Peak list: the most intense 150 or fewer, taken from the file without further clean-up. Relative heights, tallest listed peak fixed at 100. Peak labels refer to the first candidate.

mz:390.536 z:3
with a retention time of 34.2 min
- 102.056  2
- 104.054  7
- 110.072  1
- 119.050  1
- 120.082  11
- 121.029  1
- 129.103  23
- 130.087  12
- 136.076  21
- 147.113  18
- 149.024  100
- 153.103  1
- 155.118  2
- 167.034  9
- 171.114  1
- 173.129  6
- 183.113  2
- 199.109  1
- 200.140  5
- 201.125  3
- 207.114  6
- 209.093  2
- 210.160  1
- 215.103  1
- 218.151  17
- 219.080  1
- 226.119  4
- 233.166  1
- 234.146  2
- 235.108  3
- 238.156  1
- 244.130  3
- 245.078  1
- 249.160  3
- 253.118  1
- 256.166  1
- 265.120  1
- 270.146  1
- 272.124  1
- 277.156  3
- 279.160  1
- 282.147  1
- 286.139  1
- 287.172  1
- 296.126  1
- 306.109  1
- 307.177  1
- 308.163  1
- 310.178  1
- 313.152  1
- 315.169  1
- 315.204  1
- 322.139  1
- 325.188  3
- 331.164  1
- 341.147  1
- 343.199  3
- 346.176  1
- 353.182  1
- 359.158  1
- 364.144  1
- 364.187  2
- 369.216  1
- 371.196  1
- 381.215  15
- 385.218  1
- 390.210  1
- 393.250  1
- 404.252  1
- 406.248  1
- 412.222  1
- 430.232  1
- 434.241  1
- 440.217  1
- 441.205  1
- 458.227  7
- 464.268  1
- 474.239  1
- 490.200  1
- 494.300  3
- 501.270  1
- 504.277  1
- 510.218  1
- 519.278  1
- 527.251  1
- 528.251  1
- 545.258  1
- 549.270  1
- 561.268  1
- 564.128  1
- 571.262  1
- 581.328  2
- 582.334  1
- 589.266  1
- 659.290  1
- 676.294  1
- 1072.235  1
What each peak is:
129.103 → y1-H2O
136.076 → imm Y
147.113 → y1
218.151 → y2
381.215 → y3
130.087 → y1-NH3
458.227 → b4
104.054 → imm M
200.140 → y2-H2O
226.119 → b2-H2O
494.300 → y4
343.199 → b3
244.130 → b2
325.188 → b3-H2O
201.125 → y2-NH3
581.328 → y5
364.187 → y3-NH3
589.266 → b5
315.204 → a3
430.232 → a4
676.294 → b6
440.217 → b4-H2O
561.268 → a5
571.262 → b5-H2O
474.239 → internal-KVDM
582.334 → y5 iso1
Candidates, best first:
1. DKVDMSIYAK - 0.99
PTMs: none
Elemental formula: C51H84N12O17S
Share of listed intensity explained: 46%
Backbone bonds with an ion: 8 of 9
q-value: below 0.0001

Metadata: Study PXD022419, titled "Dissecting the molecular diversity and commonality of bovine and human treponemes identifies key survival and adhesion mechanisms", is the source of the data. Experimental condition: material: cell pellet. The proteins were cleaved with trypsin. Instrument | Q Exactive.